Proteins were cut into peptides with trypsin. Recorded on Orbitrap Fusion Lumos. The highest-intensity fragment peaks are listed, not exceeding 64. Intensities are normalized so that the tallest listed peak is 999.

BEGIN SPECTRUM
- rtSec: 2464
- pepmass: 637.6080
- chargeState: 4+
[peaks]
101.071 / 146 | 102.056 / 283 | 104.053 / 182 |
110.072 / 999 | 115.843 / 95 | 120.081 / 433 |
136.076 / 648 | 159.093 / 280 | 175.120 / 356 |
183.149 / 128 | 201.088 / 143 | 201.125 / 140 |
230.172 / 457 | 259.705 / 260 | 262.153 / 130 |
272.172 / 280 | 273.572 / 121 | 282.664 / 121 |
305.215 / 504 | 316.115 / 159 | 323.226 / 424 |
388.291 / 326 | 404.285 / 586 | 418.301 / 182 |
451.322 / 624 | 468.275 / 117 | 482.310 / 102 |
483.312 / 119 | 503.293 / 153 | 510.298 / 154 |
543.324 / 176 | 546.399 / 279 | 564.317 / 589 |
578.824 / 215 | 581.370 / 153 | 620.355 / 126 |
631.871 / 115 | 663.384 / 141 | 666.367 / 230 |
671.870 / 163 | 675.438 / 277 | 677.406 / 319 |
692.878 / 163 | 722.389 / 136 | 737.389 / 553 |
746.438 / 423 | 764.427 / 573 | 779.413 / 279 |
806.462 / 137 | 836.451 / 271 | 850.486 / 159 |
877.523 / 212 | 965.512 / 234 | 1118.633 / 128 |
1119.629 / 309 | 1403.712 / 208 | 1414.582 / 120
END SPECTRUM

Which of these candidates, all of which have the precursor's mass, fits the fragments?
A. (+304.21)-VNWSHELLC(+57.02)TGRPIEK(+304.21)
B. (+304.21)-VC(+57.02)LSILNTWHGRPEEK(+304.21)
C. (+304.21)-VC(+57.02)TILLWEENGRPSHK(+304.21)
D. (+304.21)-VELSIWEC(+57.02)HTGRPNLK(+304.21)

B

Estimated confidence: 0.99
Assigned peaks: immonium H 110.07; y1 451.32; b2 564.32; b1 404.29; b4 764.43; tag ion 305.22; b3 677.41; immonium E 102.06; immonium W 159.09; y10^2 779.41; y7^2 578.82; b5 877.52; y8^2 671.87; y6^2 510.30; y4 806.46; y9^2 722.39